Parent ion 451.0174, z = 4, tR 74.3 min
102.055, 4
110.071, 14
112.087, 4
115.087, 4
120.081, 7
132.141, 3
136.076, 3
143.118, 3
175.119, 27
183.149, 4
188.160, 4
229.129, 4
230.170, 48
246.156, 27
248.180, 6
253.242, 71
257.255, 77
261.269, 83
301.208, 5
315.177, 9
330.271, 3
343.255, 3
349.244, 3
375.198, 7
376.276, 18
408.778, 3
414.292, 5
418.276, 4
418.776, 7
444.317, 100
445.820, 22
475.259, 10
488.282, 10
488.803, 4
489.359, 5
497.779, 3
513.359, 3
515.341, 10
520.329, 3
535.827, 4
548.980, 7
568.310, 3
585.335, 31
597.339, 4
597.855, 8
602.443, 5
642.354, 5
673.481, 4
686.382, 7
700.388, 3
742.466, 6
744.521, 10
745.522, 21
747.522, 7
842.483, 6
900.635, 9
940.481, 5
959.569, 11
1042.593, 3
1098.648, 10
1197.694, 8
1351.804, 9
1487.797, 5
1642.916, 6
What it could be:
- [+229.1629]-K[+229.1629]AWDRTPLEAR (confident, 99%)
Formula: C75[13C]8H135N21[15N]2O21
Calculated monoisotopic mass: 1800.0412 Da
Precursor mass error: -0.4 ppm
Explained intensity: 25%
Backbone bonds with an ion: 7 of 10
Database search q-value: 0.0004
Species: Mytilus galloprovincialis
Precursor neutral mass: 1800.040 Da
Residues whose order the peaks leave open: K1-D4
Peak labels: y1 (175.119), y2 (246.156), y3 (375.198), y4 (488.282), y5 (585.335), y6 (686.382), y7 (842.483), b4 (959.569), y2-NH3 (229.129), y5-NH3 (568.310), y8-NH3 (940.481), b5-NH3 (1098.648), immonium E (102.055), immonium R-NH3 (112.087), tag ion (230.170)

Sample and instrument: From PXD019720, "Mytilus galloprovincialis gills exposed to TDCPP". The sample under study is from Mytilus galloprovincialis. Sample details: run type: fraction series; material: gills; mixed conditions: control, solvent control (acetone) and TDCPP 10 µg/L at 7 and 28 days; extract: high pH reversed-phase peptide fraction; fraction: fraction 7. Digest: trypsin. For these measurements the instrument was LTQ Orbitrap Elite.